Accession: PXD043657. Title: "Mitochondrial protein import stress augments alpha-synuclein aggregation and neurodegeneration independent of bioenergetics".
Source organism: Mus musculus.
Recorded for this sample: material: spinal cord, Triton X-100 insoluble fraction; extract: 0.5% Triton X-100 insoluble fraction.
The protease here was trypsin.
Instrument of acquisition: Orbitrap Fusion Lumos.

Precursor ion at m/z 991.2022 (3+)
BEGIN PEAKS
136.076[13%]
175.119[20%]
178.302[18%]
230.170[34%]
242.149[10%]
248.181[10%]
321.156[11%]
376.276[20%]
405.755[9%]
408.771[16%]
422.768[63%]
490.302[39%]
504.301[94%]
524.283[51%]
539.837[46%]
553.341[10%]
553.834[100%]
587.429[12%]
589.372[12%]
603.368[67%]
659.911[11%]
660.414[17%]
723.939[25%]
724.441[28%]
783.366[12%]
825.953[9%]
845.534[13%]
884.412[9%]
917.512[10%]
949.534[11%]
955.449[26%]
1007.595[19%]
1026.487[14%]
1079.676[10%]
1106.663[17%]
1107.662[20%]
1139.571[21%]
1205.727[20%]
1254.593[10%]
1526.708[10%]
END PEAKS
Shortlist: {"(+229.16)-K(+229.16)QEYVVIQAAEDLAATSGDSVYR": 0.99}
PTMs: a TMT 6/10/11-plex tag on the N-terminus and a TMT 6/10/11-plex tag on K1
Precursor error: +4.8 ppm
Bonds covered: 15 of 22
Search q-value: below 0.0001
Source protein: Glutamyl aminopeptidase (Enpep, P16406)
Position in protein: 157-179
Organism: Mus musculus
Order not shown by the fragments: Q2-E3, A9-E11, S17-D19, S20-Y22
Annotation:
m/z 136.076: imm(Y)
m/z 175.119: y1
m/z 230.170: tag ion
m/z 242.149: int(IQ)
m/z 321.156: y2-NH3
m/z 422.768: b3^2
m/z 504.301: b4^2
m/z 524.283: y4
m/z 553.834: b5^2
m/z 587.429: b1
m/z 603.368: b6^2
m/z 659.911: b7^2
m/z 723.939: b8^2
m/z 724.441: b8^2 iso1
m/z 783.366: y7
m/z 884.412: y8
m/z 955.449: y9
m/z 1007.595: b4
m/z 1026.487: y10
m/z 1106.663: b5
m/z 1107.662: b5 iso1
m/z 1139.571: y11
m/z 1205.727: b6
m/z 1254.593: y12